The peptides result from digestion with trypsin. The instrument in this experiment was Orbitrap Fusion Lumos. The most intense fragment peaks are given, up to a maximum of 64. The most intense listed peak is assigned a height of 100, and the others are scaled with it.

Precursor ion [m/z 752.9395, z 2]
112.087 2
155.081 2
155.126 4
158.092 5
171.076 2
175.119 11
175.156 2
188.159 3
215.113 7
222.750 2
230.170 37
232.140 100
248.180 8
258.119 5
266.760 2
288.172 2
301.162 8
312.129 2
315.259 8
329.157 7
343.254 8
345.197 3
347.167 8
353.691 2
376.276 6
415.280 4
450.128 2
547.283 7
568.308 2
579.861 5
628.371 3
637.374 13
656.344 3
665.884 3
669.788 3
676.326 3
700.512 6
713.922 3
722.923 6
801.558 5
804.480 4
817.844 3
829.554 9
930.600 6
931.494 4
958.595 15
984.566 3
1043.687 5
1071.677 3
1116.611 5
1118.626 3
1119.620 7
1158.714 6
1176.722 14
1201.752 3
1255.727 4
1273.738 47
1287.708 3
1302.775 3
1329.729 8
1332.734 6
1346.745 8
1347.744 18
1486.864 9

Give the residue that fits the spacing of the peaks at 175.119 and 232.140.
Spacing 57.021 -> glycine (G), residue mass 57.021.

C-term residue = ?
R, that is, arginine.

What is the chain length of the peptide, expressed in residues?
Residues: 9.

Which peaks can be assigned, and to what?
- y1 +R, 175.12
- y2 +G, 232.14
- y3 +N[Deamidated], 347.17
- y5 +LS, 547.28
- y6 +E, 676.33
- b1 +[TMT6plex]-I, 343.25
- b2 +K[TMT6plex], 700.51
- b3 +E, 829.55
- b4 +E, 958.60
- b5 +L, 1071.68
- b6 +S, 1158.71
- b6++, 579.86
- b7 +N[Deamidated], 1273.74
- b7++, 637.37
- b8++ +G, 665.88
- y1-NH3, 158.09
- y2-NH3, 215.11
- y3-H2O, 329.16
- b7-H2O, 1255.73
- b7-H2O++, 628.37
- a1, 315.26
- a3, 801.56
- a4, 930.60
- a5, 1043.69
- Imm-R-NH3, 112.09
- tag ion, 230.17

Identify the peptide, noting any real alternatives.
[TMT6plex]-IK[TMT6plex]EELSN[Deamidated]GR
ID confidence: very high

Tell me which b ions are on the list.
b1, b2, b3, b4, b5, b6, b7 and b8.

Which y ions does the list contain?
y1, y2, y3, y5 and y6.